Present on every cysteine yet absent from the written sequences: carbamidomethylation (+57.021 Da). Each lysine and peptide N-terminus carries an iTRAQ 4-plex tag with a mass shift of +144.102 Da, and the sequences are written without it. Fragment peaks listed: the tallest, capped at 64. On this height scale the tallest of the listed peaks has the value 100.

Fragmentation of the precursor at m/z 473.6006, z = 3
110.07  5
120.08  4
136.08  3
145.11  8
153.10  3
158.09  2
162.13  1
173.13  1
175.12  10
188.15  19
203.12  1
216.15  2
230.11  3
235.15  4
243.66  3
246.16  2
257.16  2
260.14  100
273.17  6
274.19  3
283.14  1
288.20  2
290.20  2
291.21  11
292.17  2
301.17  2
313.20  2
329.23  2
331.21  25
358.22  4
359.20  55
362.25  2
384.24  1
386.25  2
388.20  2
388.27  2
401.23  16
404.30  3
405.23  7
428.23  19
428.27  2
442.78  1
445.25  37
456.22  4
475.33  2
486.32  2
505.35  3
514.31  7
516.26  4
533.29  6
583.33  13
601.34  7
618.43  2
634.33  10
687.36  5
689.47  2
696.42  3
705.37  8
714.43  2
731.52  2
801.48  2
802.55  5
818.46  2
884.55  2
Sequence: QQISLATQMVR
Confidence: firm
Calculated monoisotopic mass: 1417.7833 Da; Mass error: -2.4 ppm; Explained intensity: 26%; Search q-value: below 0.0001
Matched peaks:
* 175.12 = y1
* 274.19 = y2
* 405.23 = y3
* 533.29 = y4
* 634.33 = y5
* 705.37 = y6
* 818.46 = y7
* 273.17 = b1
* 401.23 = b2
* 514.31 = b3
* 601.34 = b4
* 714.43 = b5
* 158.09 = y1-NH3
* 257.16 = y2-NH3
* 388.20 = y3-NH3
* 516.26 = y4-NH3
* 687.36 = y6-H2O
* 583.33 = b4-H2O
* 696.42 = b5-H2O
* 486.32 = a3
* 145.11 = cleaved tag

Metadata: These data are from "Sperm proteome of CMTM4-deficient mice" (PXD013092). Sample: Mus musculus. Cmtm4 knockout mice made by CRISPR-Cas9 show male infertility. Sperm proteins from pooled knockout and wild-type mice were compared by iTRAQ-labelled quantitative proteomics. Conditions of this sample: material: sperm; itraq mix: Cmtm4 knockout and wild type. Protease: trypsin. The spectra were recorded on Q Exactive.